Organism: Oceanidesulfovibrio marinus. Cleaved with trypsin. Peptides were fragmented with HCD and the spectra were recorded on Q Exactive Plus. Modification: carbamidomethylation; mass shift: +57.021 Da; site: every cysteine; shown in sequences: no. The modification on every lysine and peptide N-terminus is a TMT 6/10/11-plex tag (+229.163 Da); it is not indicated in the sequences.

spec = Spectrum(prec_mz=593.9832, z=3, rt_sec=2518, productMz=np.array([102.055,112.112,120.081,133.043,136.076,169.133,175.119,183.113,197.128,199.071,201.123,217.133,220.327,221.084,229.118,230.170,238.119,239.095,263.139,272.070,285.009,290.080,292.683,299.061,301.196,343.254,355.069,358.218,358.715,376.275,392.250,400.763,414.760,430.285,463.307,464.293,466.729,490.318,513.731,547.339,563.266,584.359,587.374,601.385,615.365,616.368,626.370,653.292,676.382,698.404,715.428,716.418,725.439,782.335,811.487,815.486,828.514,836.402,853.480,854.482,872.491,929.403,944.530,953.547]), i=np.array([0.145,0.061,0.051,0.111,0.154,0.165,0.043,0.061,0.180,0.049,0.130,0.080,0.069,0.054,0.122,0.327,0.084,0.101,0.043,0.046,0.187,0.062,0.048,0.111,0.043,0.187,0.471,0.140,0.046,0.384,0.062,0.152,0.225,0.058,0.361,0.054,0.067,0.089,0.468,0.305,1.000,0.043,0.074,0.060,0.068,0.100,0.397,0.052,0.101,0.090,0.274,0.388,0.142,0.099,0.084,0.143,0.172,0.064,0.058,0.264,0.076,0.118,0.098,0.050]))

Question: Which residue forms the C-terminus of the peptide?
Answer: It is lysine (K).

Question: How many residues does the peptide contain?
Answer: A total of 11 residues.

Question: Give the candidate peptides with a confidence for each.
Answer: LPFEVECEGNK
Chance of being right: 99%

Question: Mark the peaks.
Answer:
mz,ion
102.055,imm E
120.081,imm F
133.043,imm C(cam)
230.170,cleaved tag
343.254,b_1
376.275,y_1
490.318,y_2
547.339,y_3
587.374,b_3
676.382,y_4
698.404,b_4-H2O
716.418,b_4
815.486,b_5
944.530,b_6

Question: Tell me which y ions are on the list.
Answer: y1, y2, y3 and y4.